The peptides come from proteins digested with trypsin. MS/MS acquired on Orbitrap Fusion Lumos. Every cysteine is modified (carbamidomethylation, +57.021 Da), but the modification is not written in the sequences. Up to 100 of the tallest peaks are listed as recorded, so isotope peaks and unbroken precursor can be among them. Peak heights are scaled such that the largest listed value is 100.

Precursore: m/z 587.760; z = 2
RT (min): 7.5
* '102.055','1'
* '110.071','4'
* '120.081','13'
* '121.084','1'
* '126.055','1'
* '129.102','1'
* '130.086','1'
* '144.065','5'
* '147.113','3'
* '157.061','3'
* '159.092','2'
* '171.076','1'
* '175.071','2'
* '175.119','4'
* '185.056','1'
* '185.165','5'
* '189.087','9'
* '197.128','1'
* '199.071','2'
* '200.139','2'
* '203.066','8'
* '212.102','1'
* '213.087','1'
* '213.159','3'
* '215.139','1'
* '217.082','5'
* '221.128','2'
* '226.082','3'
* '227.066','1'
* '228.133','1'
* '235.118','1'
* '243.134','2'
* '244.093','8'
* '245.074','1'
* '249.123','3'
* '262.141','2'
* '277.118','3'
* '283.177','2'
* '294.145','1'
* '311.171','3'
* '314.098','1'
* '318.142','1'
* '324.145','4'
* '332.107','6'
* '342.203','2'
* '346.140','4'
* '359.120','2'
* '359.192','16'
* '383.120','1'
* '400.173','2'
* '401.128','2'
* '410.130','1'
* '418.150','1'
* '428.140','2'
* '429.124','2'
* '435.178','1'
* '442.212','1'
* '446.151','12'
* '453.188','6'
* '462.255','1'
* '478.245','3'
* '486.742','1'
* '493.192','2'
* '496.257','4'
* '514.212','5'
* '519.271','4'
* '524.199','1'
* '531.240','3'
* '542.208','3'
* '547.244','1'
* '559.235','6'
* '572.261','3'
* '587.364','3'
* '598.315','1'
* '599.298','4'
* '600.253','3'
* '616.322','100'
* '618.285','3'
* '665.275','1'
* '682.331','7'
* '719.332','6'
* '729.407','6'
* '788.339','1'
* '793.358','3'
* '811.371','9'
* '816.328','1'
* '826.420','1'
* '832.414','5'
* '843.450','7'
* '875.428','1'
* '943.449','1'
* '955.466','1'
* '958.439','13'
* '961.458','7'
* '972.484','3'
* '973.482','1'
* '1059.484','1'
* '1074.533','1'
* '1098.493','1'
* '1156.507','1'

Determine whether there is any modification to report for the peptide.
No reportable modification.

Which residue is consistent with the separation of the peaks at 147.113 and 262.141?
The gap equals 115.028 and corresponds to aspartate (D), which has a residue mass of 115.027.

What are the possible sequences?
1. DTFEWHPDK (confidence 0.99)

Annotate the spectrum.
102.055 is immonium E, 110.071 is immonium H, 120.081 is immonium F, 121.084 is immonium F 13C, 129.102 is y1-H2O+, 130.086 is y1-NH3+, 147.113 is y1+, 159.092 is immonium W, 189.087 is a2+, 199.071 is b2-H2O+, 217.082 is b2+, 262.141 is y2+, 346.140 is b3-H2O+, 359.192 is y3+, 435.178 is int(EWH-H2O), 453.188 is int(EWH), 478.245 is y4-H2O+, 493.192 is b4+, 600.253 is int(FEWH), 682.331 is y5+, 788.339 is a6+, 793.358 is y6-H2O+, 811.371 is y6+, 816.328 is b6+, 958.439 is y7+, 1059.484 is y8+